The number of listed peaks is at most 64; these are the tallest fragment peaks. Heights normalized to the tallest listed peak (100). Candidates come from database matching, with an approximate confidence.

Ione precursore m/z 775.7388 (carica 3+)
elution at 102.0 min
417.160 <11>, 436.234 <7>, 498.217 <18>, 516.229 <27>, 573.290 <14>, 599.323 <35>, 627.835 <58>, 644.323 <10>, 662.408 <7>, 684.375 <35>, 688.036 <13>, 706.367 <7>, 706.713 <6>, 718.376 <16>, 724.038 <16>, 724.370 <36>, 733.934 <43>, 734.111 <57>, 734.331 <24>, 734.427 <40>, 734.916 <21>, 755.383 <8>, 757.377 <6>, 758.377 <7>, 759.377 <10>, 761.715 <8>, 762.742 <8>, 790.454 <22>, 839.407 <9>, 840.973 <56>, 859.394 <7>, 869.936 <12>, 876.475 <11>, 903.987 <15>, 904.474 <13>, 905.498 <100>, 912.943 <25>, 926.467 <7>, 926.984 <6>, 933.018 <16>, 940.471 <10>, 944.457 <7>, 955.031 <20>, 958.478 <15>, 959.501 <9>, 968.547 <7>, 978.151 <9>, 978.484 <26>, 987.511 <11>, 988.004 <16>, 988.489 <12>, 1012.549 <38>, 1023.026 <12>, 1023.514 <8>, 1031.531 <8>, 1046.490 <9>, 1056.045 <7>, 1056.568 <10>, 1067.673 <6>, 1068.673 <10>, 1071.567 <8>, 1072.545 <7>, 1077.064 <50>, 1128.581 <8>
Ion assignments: 417.160 -> b4+, 498.217 -> b5-H2O+, 516.229 -> b5+, 599.323 -> y13++, 627.835 -> y14++, 684.375 -> y15++, 718.376 -> y22+++, 790.454 -> y17++, 840.973 -> y18++, 859.394 -> b8+, 905.498 -> y19++, 940.471 -> b9-H2O+, 955.031 -> y20++, 958.478 -> b9+, 1012.549 -> y21++, 1071.567 -> b10+, 1077.064 -> y22++, 1128.581 -> b11+
Proposed peptide: ATEDVETLVIGGGIAGLACASHLK, 90%
Modified residues: none; Molecular formula: C100H169N27O34S; Monoisotopic mass: 2324.2046 Da; Matched intensity: 46%; Bond coverage: 10 of 23; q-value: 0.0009; Precursor neutral mass: 2324.195 Da; Residues the ladder does not order: A1-T2, G12-K24

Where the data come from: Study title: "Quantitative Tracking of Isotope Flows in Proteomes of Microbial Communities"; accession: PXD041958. Sample details: organism: acid mine drainage microbial community; material: biofilm; time: time point 0; setting: laboratory bioreactor, 40 °C, aerobic. Proteolysis was carried out with trypsin. Acquisition details: instrument LTQ Orbitrap Velos, fragmentation CID.